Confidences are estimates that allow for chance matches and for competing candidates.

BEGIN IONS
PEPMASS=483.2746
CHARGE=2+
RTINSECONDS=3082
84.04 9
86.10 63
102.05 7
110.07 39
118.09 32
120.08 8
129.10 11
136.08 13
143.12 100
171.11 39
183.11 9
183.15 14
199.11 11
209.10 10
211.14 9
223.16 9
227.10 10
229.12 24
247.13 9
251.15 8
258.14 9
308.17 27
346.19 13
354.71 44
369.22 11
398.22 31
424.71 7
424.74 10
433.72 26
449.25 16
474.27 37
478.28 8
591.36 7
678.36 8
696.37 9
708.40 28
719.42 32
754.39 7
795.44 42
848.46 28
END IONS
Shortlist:
* GIVAHIQEV (0.99)
PTMs: none
Molecular formula: C43H72N12O13
Calculated mass: 964.5342 Da
Mass error: +0.5 ppm
Matched intensity: 71%
Bonds covered: 6 of 8
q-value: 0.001
From protein: Protein Daple (CCDC88C, Q9P219)
Species: Homo sapiens
Neutral mass: 964.535 Da
Peak annotations:
y1 +V 118.09
y2 +E 247.13
y6 696.37
y7 +V 795.44
y7²⁺ 398.22
b2 +GI 171.11
b5 +VAH 478.28
b6 +I 591.36
b7 +Q 719.42
b8 +E 848.46
b8²⁺ 424.74
y2-H2O 229.12
y6-H2O 678.36
a2 143.12
precursor-H2O²⁺ 474.27
internal AH 209.10
internal HI-CO 223.16
internal HI 251.15
internal VAH 308.17
E-H2O immonium 84.04
L/I immonium 86.10
E immonium 102.05
H immonium 110.07

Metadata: Material from Homo sapiens was analysed. No protease step here; the peptides were measured undigested. Which instrument and fragmentation? Orbitrap Fusion and HCD.